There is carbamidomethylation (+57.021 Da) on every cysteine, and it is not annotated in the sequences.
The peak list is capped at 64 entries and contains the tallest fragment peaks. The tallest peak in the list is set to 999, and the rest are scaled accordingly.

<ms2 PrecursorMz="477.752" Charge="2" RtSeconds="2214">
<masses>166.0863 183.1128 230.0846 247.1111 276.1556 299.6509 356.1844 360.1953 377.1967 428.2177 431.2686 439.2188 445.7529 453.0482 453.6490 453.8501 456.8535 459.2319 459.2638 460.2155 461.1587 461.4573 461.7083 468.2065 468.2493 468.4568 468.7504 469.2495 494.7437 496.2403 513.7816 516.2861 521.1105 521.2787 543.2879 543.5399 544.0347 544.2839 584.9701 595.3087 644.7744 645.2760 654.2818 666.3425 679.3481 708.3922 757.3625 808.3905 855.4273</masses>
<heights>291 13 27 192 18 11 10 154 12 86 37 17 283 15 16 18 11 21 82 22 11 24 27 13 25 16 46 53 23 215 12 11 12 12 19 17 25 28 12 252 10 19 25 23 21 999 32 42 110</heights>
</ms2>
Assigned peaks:
mz,ion
276.1556,y2+
439.2188,y3+
496.2403,y4+
595.3087,y5+
708.3922,y6+
855.4273,y7+
428.2177,y7++
247.1111,b2+
360.1953,b3+
459.2638,b4+
516.2861,b5+
679.3481,b6+
808.3905,b7+
183.1128,b2-CH4SO+
431.2686,a4+
445.7529,p-CH4SO++
468.7504,p-H2O++
469.2495,p-H2O++ isotope
Candidates, best first:
1. VM[Oxidation]LVGYEK, 99%
Mods: oxidation on M2 | Matched intensity: 76% | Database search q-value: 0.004 | Neutral mass: 953.489 Da | Peptide ends: one end was not made by the enzyme

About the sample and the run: The sample material stems from Salmonella enterica subsp. enterica serovar Typhimurium str. LT2. Conditions of this sample: strain: LT2; treatment: DSSO cross-linker. The peptides come from proteins digested with trypsin. Run on Orbitrap Fusion Lumos, fragmented with CID.